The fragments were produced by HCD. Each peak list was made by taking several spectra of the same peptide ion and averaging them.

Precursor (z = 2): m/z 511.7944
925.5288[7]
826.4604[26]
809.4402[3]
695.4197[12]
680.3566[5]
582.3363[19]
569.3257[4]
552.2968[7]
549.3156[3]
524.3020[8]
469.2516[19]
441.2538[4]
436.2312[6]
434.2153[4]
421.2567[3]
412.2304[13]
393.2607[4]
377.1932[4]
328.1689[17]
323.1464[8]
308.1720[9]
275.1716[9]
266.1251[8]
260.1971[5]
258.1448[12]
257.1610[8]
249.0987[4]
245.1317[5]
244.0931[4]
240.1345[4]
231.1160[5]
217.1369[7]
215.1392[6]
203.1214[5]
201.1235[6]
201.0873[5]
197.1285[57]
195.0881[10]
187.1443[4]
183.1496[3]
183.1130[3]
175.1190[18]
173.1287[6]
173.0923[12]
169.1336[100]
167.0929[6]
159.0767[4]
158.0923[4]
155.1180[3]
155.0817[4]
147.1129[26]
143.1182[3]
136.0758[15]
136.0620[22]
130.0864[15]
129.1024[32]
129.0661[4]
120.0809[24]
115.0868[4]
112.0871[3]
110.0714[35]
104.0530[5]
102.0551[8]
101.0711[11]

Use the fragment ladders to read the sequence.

From precursor m/z 511.7944 and charge 2+, the neutral mass comes to 1021.574 Da.

y ions, from the C-terminus, starting at water plus a proton (19.018):
y1 147.1129: +128.0951 = K
y2 275.1716: +128.0587 = Q
y3 412.2304: +137.0588 = H
y4 469.2516: +57.0212 = G
y5 582.3363: +113.0847 = L/I
y6 695.4197: +113.0834 = L/I
y7 826.4604: +131.0407 = M
y8 925.5288: +99.0684 = V
Interval from the last y ion to the full peptide (MH+): 97.05 = P

The b-ion series, read from the N-terminus, with a start of 1.007 (one proton):
b2 197.1285: +196.1212 = tentatively P + V, order unknown
b3 328.1689: +131.0404 = M
b4 441.2538: +113.0849 = L/I

Match: PVMIIGHQK, calculated mass 1021.574 Da. The steps do not tell L from I, so the letters chosen there are not shown by the ladders.

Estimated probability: 99%
Peak identities: 169.1336 -> a2 | 197.1285 -> b2 | 110.0714 -> imm. H | 129.1024 -> y1-H2O | 147.1129 -> y1 | 826.4604 -> y7 | 582.3363 -> y5 | 469.2516 -> y4 | 328.1689 -> b3 | 130.0864 -> y1-NH3 | 412.2304 -> y3 | 695.4197 -> y6 | 258.1448 -> y2-NH3 | 101.0711 -> imm. Q | 195.0881 -> int(GH) | 275.1716 -> y2 | 308.1720 -> int(IGH) | 266.1251 -> int(HQ) | 323.1464 -> int(GHQ) | 257.1610 -> y2-H2O | 217.1369 -> int(MI-CO) | 925.5288 -> y8 | 167.0929 -> int(GH-CO) | 436.2312 -> int(IGHQ) | 203.1214 -> int(VM-CO) | 231.1160 -> int(VM) | 245.1317 -> int(MI) | 104.0530 -> imm. M | 441.2538 -> b4 | 421.2567 -> int(IIGH) | 809.4402 -> y7-NH3